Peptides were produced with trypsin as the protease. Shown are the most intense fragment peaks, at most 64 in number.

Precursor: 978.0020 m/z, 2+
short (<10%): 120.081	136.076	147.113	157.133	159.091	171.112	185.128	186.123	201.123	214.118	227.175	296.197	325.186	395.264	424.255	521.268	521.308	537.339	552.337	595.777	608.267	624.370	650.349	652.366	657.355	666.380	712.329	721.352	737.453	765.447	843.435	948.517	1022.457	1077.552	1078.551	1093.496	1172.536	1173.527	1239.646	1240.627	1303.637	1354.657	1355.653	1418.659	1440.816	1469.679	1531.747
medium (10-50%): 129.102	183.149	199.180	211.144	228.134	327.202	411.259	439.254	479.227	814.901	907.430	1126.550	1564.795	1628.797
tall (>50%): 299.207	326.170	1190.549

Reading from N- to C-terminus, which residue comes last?
Lysine, i.e. K.

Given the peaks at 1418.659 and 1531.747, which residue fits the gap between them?
The match is leucine or isoleucine (L/I): gap 113.088, residue mass 113.084.

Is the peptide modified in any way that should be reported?
None to report.

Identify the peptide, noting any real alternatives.
1) IGGVPLDIPSDWLANMEK (0.99)

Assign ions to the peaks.
| m/z | ion |
|---|---|
| 129.102 | y1-H2O |
| 147.113 | y1 |
| 159.091 | immonium W |
| 171.112 | b2 |
| 214.118 | internal GGV |
| 228.134 | b3 |
| 299.207 | a4 |
| 326.170 | internal PLD |
| 327.202 | b4 |
| 424.255 | b5 |
| 439.254 | internal PLDI |
| 537.339 | b6 |
| 595.777 | y10^2 |
| 624.370 | a7 |
| 652.366 | b7 |
| 737.453 | a8 |
| 765.447 | b8 |
| 814.901 | y14^2 |
| 1093.496 | y9 |
| 1172.536 | y10-H2O |
| 1173.527 | y10-NH3 |
| 1190.549 | y10 |
| 1303.637 | y11 |
| 1418.659 | y12 |
| 1531.747 | y13 |
| 1628.797 | y14 |

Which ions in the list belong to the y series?
y1, y9, y10, y11, y12, y13 and y14.

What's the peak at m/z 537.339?
The ion observed at m/z 537.339 is b6. It represents the first 6 residues (IGGVPL), charge 1+.

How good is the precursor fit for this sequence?
Calc. m/z 978.0008, error +1.3 ppm.

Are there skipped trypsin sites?
No.